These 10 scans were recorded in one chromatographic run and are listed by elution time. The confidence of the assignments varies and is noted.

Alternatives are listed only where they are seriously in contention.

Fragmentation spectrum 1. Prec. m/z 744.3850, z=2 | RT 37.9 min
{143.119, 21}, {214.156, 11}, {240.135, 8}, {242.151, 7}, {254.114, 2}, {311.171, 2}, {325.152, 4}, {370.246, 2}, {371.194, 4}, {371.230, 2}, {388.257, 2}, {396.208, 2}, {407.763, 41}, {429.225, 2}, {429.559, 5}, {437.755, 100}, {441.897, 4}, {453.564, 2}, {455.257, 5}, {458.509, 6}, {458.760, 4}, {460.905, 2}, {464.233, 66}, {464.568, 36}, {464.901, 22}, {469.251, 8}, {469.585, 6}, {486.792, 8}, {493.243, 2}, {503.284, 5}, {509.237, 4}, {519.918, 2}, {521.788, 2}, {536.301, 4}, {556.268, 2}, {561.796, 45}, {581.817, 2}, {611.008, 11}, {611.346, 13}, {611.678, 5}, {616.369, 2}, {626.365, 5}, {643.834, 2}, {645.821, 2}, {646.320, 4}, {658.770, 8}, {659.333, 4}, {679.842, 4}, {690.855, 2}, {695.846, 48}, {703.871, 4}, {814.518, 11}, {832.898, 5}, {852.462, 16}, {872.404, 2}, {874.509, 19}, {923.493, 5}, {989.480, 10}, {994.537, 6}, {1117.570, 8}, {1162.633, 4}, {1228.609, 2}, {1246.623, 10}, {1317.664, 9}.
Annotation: y3 +QLK = 388.26, y4 +D = 503.28, y5 +I = 616.37, y8 +DEE = 989.48, y9 +K = 1117.57, y10 +E = 1246.62, y11 +A = 1317.66, y11++ = 659.33, b2 +(+57.02)-IA = 242.15, b3 +E = 371.19, b7 = 872.40, b8++ +I = 493.24, y3-H2O = 370.25, y3-NH3 = 371.23, y10-H2O = 1228.61, a1 = 143.12, a2 = 214.16
Best candidate: (+57.02)-IAEKDEEIDQLK (likely, 70%)

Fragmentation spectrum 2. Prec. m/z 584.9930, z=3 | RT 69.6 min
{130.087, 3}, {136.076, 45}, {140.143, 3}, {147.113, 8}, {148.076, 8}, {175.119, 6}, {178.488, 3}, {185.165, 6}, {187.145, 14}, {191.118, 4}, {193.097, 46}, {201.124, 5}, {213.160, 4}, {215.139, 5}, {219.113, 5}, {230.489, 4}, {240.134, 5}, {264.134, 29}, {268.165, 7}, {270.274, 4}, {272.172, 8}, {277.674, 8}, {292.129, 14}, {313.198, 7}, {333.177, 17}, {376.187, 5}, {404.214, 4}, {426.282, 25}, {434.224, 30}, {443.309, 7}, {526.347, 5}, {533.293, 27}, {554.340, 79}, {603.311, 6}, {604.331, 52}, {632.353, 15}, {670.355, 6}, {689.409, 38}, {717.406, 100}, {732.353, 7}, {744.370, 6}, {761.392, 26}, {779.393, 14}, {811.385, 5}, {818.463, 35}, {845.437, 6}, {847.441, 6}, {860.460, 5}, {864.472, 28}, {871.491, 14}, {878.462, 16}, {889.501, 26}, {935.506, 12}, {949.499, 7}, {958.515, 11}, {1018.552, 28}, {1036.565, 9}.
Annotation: y1 +K = 147.11, y3 +GE = 333.18, y4 +T = 434.22, y5 +V = 533.29, y6 +A = 604.33, y8 +TI = 818.46, y9 +A = 889.50, b2 +(+57.02)-RV = 313.20, b3 +I = 426.28, b4 +Q = 554.34, b4++ = 277.67, b5 +Y = 717.41, b6 +F = 864.47, b7 +A = 935.51, b8 +T = 1036.57, y1-NH3 = 130.09, y9-H2O = 871.49, b6-NH3 = 847.44, b8-H2O = 1018.55, a4 = 526.35, a5 = 689.41, int(VI-CO) = 185.17, int(TI-CO) = 187.15, int(FA-CO) = 191.12, int(VT) = 201.12, int(VI) = 213.16, int(TI) = 215.14, int(FA) = 219.11, int(QY-CO) = 264.13, int(QY) = 292.13, imm Y = 136.08
Best candidate: (+57.02)-RVIQYFATIAVTGEK (likely, 75%)

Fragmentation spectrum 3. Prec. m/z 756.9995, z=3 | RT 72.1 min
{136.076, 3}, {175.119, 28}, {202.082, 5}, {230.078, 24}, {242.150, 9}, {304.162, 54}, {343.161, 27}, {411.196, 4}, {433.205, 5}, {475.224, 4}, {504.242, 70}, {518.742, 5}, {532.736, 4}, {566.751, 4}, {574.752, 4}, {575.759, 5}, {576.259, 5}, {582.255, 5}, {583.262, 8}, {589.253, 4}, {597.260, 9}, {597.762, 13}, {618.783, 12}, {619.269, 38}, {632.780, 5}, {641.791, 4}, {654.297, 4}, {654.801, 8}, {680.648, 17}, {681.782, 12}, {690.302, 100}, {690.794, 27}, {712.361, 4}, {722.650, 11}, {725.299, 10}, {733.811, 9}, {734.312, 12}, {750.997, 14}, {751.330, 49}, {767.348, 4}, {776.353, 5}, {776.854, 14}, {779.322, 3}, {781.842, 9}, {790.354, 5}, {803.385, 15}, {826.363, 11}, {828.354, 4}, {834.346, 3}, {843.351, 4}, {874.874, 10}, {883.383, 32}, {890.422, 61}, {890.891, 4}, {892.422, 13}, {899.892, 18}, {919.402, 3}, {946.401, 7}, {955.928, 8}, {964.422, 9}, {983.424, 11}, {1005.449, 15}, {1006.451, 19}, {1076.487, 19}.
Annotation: y1 +R = 175.12, y2 +E = 304.16, y3 +E = 433.21, y4 +A = 504.24, y5 +D = 619.27, y6 +A = 690.30, y7 +L = 803.39, y8 +S = 890.42, y9 +D = 1005.45, y10 +A = 1076.49, y14++ = 779.32, y15++ +Q = 843.35, y16++ +L = 899.89, y18+++ +LQ = 680.65, b2 +ND = 230.08, b3 +L = 343.16, b6 +QLQ = 712.36, y15-H2O++ = 834.35, y16-H2O++ = 890.89, a2 = 202.08, p-H2O+++ = 751.00, p-NH3+++ = 751.33, int(LQ) = 242.15, y9 M+1 = 1006.45
Best candidate: NDLQLQVQSEADSLADAEER, carrying a calcium ion in place of two protons (+37.947 Da) at an undetermined site (very likely, 90%)

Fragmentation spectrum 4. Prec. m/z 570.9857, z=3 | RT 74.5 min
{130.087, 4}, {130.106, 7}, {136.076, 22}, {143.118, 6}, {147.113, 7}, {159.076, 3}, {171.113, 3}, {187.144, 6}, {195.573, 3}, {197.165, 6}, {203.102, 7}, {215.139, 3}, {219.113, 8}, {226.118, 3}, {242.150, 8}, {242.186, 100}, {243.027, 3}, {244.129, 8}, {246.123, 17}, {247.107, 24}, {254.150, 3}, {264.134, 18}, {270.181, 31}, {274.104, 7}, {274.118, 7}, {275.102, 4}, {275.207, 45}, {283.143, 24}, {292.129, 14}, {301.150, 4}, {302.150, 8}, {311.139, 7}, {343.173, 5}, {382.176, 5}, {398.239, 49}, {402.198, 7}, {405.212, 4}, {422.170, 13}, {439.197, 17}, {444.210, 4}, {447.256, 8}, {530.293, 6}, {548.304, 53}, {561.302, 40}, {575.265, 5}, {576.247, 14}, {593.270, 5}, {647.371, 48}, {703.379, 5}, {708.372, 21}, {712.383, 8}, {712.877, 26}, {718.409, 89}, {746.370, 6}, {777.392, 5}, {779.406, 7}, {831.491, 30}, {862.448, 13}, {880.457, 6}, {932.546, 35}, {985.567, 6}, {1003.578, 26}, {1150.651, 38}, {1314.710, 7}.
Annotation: y1 +K = 147.11, y2 +K = 275.21, y4 +GD = 447.26, y5 +T = 548.30, y6 +V = 647.37, y7 +A = 718.41, y8 +I = 831.49, y9 +T = 932.55, y10 +A = 1003.58, y11 +F = 1150.65, b2 +(+57.02)-VI = 270.18, b3 +Q = 398.24, b4 +Y = 561.30, b5 +F = 708.37, b6 +A = 779.41, b7 +T = 880.46, y1-NH3 = 130.09, y5-H2O = 530.29, y10-H2O = 985.57, y13-H2O++ = 712.38, y13-NH3++ = 712.88, b7-H2O = 862.45, a2 = 242.19, int(AV-CO) = 143.12, int(TG) = 159.08, int(AV) = 171.11, int(TI-CO) = 187.14, int(TI) = 215.14, int(FA) = 219.11, int(IQ) = 242.15, int(DK) = 244.13, int(QY-CO) = 264.13, int(TGD) = 274.10, int(YF-CO) = 283.14, int(QY) = 292.13, int(GDK) = 301.15, int(YF) = 311.14, int(YFA) = 382.18, int(TGDK) = 402.20, int(IQY) = 405.21, int(QYF) = 439.20, imm Y = 136.08
Best candidate: (+57.02)-VIQYFATIAVTGDKK (likely, 75%)

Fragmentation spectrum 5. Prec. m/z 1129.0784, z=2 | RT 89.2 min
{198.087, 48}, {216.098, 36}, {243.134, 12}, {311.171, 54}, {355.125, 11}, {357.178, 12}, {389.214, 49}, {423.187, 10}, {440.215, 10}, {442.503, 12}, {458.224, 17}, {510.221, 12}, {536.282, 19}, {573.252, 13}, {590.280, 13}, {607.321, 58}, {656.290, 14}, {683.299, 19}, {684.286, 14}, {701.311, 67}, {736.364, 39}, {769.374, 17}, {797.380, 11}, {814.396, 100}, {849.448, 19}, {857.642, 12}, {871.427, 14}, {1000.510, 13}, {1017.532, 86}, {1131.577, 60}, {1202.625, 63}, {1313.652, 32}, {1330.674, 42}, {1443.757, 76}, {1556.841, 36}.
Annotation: y4 = 389.21, y5 +F = 536.28, y6 +A = 607.32, y7 +E = 736.36, y8 +L = 849.45, y10 +PA = 1017.53, y11 +N = 1131.58, y12 +A = 1202.63, y13 +Q = 1330.67, y14 +I = 1443.76, y15 +I = 1556.84, b2 +(+57.02)-GT = 216.10, b4 +LE = 458.22, b5 +D = 573.25, b6 +Q = 701.31, b7 +I = 814.40, y10-NH3 = 1000.51, y13-NH3 = 1313.65, b2-H2O = 198.09, b3-H2O = 311.17, b4-H2O = 440.22, b6-H2O = 683.30, b6-NH3 = 684.29, int(LE) = 243.13, int(DQI) = 357.18
Best candidate: (+57.02)-GTLEDQIIQANPALEAFGNAK (toss-up, 45%)

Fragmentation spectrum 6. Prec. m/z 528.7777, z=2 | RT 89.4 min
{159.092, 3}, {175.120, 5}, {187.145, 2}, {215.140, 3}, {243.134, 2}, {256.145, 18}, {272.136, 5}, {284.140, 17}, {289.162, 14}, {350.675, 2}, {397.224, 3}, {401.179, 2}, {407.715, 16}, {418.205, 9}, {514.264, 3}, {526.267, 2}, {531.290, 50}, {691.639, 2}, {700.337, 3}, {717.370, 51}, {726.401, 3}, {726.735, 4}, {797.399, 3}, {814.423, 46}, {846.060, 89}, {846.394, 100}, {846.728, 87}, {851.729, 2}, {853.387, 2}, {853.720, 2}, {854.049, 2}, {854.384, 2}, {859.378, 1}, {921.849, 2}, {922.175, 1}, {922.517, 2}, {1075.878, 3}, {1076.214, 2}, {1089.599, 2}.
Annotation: y1 +R = 175.12, y2 +N = 289.16, y3 +E = 418.21, y4 +L = 531.29, y5 +W = 717.37, y6 +P = 814.42, y6++ = 407.72, b2 +(+27.99)-TI = 243.13, b4 +PW = 526.27, y2-NH3 = 272.14, y3-NH3 = 401.18, y4-NH3 = 514.26, y5-NH3 = 700.34, y5-NH3++ = 350.68, y6-NH3 = 797.40, a2 = 215.14, int(IPW) = 397.22, imm W = 159.09
Best candidate: (+27.99)-TIPWLENR (very likely, 85%)
Mass error: +0.8 ppm; Share of listed intensity explained: 39%; Cleavages seen: 6 of 7; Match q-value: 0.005; Order taken from the database: T1-I2

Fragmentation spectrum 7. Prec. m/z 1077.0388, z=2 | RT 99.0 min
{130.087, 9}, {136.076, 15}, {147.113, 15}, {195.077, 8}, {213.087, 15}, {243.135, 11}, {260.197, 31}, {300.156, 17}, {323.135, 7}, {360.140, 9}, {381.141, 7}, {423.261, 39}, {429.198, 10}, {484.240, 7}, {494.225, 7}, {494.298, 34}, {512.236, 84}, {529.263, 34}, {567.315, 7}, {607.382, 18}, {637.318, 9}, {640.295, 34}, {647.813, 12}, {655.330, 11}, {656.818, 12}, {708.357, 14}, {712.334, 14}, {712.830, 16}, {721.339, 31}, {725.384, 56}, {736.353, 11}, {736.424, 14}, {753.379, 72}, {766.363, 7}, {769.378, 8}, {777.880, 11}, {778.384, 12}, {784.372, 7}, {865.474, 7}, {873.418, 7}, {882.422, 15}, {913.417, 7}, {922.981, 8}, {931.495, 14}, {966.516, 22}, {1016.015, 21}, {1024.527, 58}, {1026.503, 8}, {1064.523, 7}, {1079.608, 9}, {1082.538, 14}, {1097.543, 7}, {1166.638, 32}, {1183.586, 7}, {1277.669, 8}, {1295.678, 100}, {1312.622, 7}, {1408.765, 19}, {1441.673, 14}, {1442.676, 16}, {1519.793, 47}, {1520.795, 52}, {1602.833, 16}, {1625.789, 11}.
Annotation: -
Best candidate: no reliable match

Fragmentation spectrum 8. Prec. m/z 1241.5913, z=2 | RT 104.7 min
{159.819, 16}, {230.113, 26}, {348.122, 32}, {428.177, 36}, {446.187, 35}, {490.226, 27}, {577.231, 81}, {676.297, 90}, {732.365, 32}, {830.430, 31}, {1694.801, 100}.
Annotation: y4 = 490.23, y8 = 830.43, b2 +(+57.02)-TA = 230.11, b4 +SE = 446.19, b5 +M = 577.23, b6 +V = 676.30, b4-H2O = 428.18, int(SEM) = 348.12
Best candidate: (+57.02)-TASEMVLADDNFSTIVAAVEEGR (toss-up, 40%)

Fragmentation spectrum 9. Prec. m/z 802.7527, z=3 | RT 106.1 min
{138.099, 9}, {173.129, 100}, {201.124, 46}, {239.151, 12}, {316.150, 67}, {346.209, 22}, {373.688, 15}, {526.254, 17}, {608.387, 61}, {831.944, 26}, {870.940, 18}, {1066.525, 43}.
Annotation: y3 +AQK = 346.21, y14++ = 831.94, b2 +SL = 201.12, b3 +D = 316.15, b5-H2O = 526.25, a2 = 173.13
Best candidate: SLDLDSIIAEVK(+57.02)AQYEDIAQK (long shot, 10%) / SLDLDSIIAE(+57.02)VKAQYEDIAQK (long shot, 10%) / SLDLDSIIAEVKAQYE(+57.02)DIAQK (long shot, 10%) / SLDLDSIIAEVKAQYED(+57.02)IAQK (long shot, 5%)
Localization is not certain.

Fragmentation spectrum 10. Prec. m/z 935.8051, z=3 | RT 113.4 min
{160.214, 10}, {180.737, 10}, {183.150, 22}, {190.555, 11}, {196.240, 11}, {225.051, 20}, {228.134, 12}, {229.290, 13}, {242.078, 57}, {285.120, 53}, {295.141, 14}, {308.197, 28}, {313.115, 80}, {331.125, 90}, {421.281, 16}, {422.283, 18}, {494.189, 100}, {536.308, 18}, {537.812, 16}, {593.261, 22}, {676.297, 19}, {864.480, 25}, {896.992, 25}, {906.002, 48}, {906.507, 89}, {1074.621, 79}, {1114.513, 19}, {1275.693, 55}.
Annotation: y7 = 864.48, y9 +PI = 1074.62, y9++ = 537.81, y12 +GGS = 1275.69, y17++ = 906.00, b3 +(+57.02)-DSA = 331.13, b4 +Y = 494.19, b5 +V = 593.26, y17-H2O++ = 896.99, b2-H2O = 242.08, b3-H2O = 313.12, b6-H2O = 676.30, int(IN) = 228.13, int(PPI) = 308.20, int(PPII) = 421.28, int(PPIID) = 536.31, y17++ M+1 = 906.51
Best candidate: (+57.02)-DSAYVTWDPPIIDGGSPIINYVVEK (toss-up, 40%)

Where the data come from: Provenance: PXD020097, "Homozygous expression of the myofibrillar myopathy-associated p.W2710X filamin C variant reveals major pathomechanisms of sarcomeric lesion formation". This sample is of Mus musculus origin. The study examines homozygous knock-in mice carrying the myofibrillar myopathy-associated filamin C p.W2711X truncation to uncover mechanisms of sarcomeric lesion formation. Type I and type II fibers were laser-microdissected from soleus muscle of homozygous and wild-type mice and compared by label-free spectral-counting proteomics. Experimental condition: material: soleus muscle fiber sarcoplasm, laser-microdissected; extract: tryptic digest. The protease used was trypsin. Analysis was carried out on Q Exactive.